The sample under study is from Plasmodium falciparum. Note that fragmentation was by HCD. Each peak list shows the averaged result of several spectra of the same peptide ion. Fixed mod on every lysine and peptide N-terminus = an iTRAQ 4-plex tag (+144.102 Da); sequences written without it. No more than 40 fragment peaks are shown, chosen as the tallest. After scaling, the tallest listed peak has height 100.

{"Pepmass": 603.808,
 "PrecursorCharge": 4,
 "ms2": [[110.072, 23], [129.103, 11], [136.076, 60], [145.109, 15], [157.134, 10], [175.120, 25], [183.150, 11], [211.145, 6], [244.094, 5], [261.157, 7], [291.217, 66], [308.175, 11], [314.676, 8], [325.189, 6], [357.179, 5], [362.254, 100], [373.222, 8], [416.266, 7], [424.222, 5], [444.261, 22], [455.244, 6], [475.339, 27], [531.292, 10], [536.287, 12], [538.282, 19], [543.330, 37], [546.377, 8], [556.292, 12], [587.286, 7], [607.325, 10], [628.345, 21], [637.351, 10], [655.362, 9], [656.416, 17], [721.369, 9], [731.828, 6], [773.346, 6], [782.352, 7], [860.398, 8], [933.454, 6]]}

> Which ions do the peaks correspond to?
m/z 291.217: y1 +K
m/z 362.254: y2 +A
m/z 475.339: y3 +L
m/z 546.377: y4 +A
m/z 308.175: b1 +Y
m/z 455.244: b2 +F
m/z 556.292: b3 +T
m/z 655.362: b4 +V
m/z 933.454: b6 +YD
m/z 731.828: b10^2+
m/z 782.352: b11^2+ +T
m/z 860.398: b13^2+ +VG
m/z 538.282: b3-H2O
m/z 637.351: b4-H2O
m/z 773.346: b11-H2O^2+
m/z 110.072: Imm-H
m/z 136.076: Imm-Y
m/z 145.109: cleaved tag

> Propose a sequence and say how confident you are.
1. YFTVYDYDNHTVGFALAK - 0.99

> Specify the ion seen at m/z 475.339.
The peak at m/z 475.339 is assigned to y3, which represents the last 3 residues (LAK), charge 1+.